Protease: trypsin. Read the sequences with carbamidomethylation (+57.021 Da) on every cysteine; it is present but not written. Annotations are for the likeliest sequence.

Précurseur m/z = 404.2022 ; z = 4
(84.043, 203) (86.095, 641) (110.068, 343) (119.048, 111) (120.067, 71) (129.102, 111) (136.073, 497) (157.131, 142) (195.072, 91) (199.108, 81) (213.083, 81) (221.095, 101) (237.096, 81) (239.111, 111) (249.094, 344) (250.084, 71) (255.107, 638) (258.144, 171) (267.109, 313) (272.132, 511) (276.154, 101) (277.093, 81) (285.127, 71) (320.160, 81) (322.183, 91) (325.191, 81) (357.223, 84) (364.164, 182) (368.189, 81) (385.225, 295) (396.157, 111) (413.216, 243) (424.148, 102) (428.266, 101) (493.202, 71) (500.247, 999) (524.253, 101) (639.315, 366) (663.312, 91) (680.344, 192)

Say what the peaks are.
imm(E-H2O) 84.043; imm(L/I) 86.095; y1-H2O 129.102; imm(Y) 136.073; int. EH-CO 239.111; b2-NH3 255.107; y2-H2O 258.144; int. EH 267.109; b2 272.132; y2 276.154; y5++ 320.160; a3 357.223; int. PEH 364.164; b3-NH3 368.189; b3 385.225; int. EHE 396.157; y3 413.216; int. PEHE 493.202; b4 500.247; y4-H2O 524.253; y5 639.315; b5 663.312

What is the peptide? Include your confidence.
DRIDYQALPEHEK (prob. 0.99)

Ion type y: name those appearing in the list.
y2, y3 and y5.

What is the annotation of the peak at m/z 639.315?
m/z 639.315: y5, the last 5 residues (PEHEK), charge 1+.

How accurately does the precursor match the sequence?
The calculated m/z equals 404.2034; accordingly, the error equals -3.0 ppm.

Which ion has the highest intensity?
The m/z 500.247 peak is b4, meaning the first 4 residues (DRID), charge 1+.